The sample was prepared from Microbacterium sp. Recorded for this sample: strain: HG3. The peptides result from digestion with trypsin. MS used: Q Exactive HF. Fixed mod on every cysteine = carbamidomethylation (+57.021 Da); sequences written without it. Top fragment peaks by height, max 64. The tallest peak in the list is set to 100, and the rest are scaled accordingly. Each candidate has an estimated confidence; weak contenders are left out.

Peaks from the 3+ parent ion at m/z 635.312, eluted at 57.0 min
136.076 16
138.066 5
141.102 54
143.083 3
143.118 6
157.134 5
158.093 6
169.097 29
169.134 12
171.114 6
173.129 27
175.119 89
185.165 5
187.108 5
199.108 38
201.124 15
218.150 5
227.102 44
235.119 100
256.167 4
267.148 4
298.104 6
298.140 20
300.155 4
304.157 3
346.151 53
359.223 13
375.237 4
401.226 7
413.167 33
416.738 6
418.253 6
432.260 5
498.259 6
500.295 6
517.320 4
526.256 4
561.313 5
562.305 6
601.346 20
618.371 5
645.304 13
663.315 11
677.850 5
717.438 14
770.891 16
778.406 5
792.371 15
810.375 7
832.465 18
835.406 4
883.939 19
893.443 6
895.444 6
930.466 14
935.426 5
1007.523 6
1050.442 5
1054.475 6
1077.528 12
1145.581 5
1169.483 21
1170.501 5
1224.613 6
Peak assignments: 175.119 y1 +R, 418.253 y3 +SR, 517.320 y4 +V, 618.371 y5 +T, 717.438 y6 +V, 359.223 y6^2+, 832.465 y7 +D, 416.738 y7^2+, 677.850 y11^2+, 770.891 y13^2+ +AD, 835.406 y14^2+ +E, 883.939 y15^2+ +P, 235.119 b2 +HP, 663.315 b6, 810.375 b7 +F, 158.093 y1-17, 401.226 y3-17, 500.295 y4-17, 601.346 y5-17, 930.466 y8-17, 1077.528 y9-17, 1224.613 y10-17, 346.151 b3-18, 645.304 b6-18, 792.371 b7-18, 1054.475 b9-18, 1169.483 b10-18, 169.097 VS-18 internal, 173.129 VT-28 internal, 187.108 VS internal, 199.108 PE-28 internal, 201.124 VT internal, 227.102 PE internal, 298.140 PEA internal, 300.155 ADI internal, 413.167 PEAD internal
ID: HPEADIFFDDVTVSRR, probability 70% or HPEADLFFDDVTVSRR, probability 30%
The sequence fits with Ile and with Leu.